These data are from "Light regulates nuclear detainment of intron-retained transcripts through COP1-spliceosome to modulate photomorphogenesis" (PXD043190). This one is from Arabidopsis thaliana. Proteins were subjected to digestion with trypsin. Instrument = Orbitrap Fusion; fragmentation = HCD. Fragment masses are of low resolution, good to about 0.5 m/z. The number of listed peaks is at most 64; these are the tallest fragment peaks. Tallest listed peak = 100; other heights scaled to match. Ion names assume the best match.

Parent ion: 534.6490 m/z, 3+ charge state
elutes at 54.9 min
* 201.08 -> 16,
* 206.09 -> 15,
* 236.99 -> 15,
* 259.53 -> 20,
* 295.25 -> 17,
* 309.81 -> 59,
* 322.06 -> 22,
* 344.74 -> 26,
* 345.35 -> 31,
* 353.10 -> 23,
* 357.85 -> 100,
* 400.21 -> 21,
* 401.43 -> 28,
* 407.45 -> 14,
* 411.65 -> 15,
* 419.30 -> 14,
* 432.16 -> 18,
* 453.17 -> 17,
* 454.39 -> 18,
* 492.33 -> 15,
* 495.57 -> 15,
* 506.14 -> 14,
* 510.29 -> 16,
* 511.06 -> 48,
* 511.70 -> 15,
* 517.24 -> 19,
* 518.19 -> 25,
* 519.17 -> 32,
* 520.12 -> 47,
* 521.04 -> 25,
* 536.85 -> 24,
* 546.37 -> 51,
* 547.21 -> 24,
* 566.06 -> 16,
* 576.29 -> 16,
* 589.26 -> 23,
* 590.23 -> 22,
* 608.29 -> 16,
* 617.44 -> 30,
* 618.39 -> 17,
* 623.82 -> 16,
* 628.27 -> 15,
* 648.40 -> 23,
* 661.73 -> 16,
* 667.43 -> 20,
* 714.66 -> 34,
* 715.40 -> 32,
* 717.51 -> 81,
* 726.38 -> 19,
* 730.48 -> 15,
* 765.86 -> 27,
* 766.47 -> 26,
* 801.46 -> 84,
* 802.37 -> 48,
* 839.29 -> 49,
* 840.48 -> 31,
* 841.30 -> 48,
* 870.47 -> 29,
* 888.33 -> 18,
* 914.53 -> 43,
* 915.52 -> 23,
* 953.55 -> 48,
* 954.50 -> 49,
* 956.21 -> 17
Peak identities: 432.16 is y4, 546.37 is y6, 617.44 is y7, 357.85 is y8(2+), 801.46 is y9, 914.53 is y10, 717.51 is y15(2+), 511.06 is y16(3+), 295.25 is b6(2+), 344.74 is b7(2+), 401.43 is y9(2+) or b8(2+), 547.21 is y6 M+1, 802.37 is y9 M+1, 915.52 is y10 M+1
What it could be: {"APLGLHVISPAGGLATK": "99%"}
Modified residues: none
Share of listed intensity explained: 34%
Bonds covered: 9 of 16
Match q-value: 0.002
Cleavage: one end was not made by the enzyme
Order taken from the database: L3-H6, L14-K17